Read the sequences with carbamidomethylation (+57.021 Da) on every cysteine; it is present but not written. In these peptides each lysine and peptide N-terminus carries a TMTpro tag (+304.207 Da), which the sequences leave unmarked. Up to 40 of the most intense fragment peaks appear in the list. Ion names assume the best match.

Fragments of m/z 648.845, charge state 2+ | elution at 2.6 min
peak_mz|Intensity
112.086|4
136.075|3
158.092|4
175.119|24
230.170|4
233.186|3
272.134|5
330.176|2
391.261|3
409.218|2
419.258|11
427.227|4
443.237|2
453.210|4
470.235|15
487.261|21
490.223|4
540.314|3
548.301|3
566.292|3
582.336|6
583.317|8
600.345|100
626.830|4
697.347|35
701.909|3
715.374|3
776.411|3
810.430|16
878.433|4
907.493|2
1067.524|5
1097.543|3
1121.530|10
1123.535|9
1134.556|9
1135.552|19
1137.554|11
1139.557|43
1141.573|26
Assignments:
112.09 → imm R-NH3
136.08 → imm Y
158.09 → y1-NH3
175.12 → y1
272.13 → y2-NH3
391.26 → a1
419.26 → b1
470.24 → y4-NH3
487.26 → y4
582.34 → y5-H2O
583.32 → y5-NH3
600.35 → y5
697.35 → b3
715.37 → y6
810.43 → b4
878.43 → y7
Putative IDs:
- NYDLPTNR (0.99)
Share of listed intensity explained: 59%; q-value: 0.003

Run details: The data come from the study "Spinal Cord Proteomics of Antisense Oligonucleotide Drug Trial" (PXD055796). The biological material was derived from Homo sapiens. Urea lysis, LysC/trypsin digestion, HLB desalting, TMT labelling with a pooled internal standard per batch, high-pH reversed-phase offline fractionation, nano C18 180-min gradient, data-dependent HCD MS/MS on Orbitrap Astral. Experimental condition: run type: fraction series; material: spinal cord tissue; extract: high-pH reversed-phase peptide fraction; fraction: 62. Enzymatic digestion was performed using trypsin. Peptides were fragmented with HCD and the spectra were recorded on Orbitrap Astral.